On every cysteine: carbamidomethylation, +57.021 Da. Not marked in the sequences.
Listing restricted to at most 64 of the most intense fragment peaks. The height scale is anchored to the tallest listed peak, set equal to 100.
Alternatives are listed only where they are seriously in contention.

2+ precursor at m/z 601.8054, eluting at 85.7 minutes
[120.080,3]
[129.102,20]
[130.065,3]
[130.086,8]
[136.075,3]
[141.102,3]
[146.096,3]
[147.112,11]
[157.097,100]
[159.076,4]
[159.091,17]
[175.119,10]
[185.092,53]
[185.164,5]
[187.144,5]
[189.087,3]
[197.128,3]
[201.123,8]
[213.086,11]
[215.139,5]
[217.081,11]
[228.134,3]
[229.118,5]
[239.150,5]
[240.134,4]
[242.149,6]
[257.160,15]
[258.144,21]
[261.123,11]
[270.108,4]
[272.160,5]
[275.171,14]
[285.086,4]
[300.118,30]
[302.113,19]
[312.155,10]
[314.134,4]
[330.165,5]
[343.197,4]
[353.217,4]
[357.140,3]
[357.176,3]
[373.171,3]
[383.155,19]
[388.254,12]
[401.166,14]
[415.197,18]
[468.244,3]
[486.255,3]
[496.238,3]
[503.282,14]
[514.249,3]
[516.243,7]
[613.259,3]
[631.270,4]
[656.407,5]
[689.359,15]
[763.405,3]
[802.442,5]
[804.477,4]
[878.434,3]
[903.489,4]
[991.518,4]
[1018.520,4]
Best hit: [Delta:H(2)C(2)]-SADTLWDIQK (high, 85%)
PTMs: an acetaldehyde adduct on the N-terminus; Monoisotopic mass: 1201.5979 Da; Share of listed intensity explained: 80%; Cleavages seen: 8 of 9; Source protein: L-lactate dehydrogenase B chain (LDHB, P07195); Location: 320-329; Protein's organism: Homo sapiens; Measured neutral mass: 1201.596 Da
Identified fragments:
[120.080,3] "?"
[129.102,20] "y1-18"
[130.065,3] "?"
[130.086,8] "y1-17"
[136.075,3] "?"
[141.102,3] "?"
[146.096,3] "?"
[147.112,11] "y1"
[157.097,100] "a2"
[159.076,4] "?"
[159.091,17] "imm. W"
[175.119,10] "?"
[185.092,53] "b2"
[185.164,5] "?"
[187.144,5] "TL-28 internal"
[189.087,3] "DT-28 internal"
[197.128,3] "TL-18 internal"
[201.123,8] "DI-28 internal"
[213.086,11] "?"
[215.139,5] "TL internal"
[217.081,11] "DT internal"
[228.134,3] "?"
[229.118,5] "DI internal"
[239.150,5] "?"
[240.134,4] "?"
[242.149,6] "IQ internal"
[257.160,15] "y2-18"
[258.144,21] "y2-17"
[261.123,11] "?"
[270.108,4] "?"
[272.160,5] "?"
[275.171,14] "y2"
[285.086,4] "?"
[300.118,30] "b3"
[302.113,19] "WD internal"
[312.155,10] "DTL-18 internal"
[314.134,4] "?"
[330.165,5] "DTL internal"
[343.197,4] "?"
[353.217,4] "?"
[357.140,3] "?"
[357.176,3] "DIQ internal"
[373.171,3] "a4"
[383.155,19] "b4-18"
[388.254,12] "y3"
[401.166,14] "b4"
[415.197,18] "LWD internal"
[468.244,3] "?"
[486.255,3] "y4-17"
[496.238,3] "b5-18"
[503.282,14] "y4"
[514.249,3] "b5"
[516.243,7] "DTLW internal"
[613.259,3] "?"
[631.270,4] "?"
[656.407,5] "?"
[689.359,15] "y5"
[763.405,3] "?"
[802.442,5] "y6"
[804.477,4] "?"
[878.434,3] "?"
[903.489,4] "y7"
[991.518,4] "?"
[1018.520,4] "y8"

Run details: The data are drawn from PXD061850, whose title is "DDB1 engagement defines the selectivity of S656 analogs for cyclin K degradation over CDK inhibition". Sample origin: Homo sapiens. The study characterises S656, a molecular glue degrader that drives CRL4-dependent degradation of cyclin K, found in a phenotypic screen of primary acute myeloid leukemia specimens. Whole-proteome mass spectrometry compared OCI-AML5 cells treated for 5 hours with 8 µM S656 or DMSO vehicle in biological triplicate. Conditions of this sample: strain: OCI-AML5; material: cells. Protein digestion was performed with trypsin. Instrument and fragmentation method: Q Exactive HF, HCD.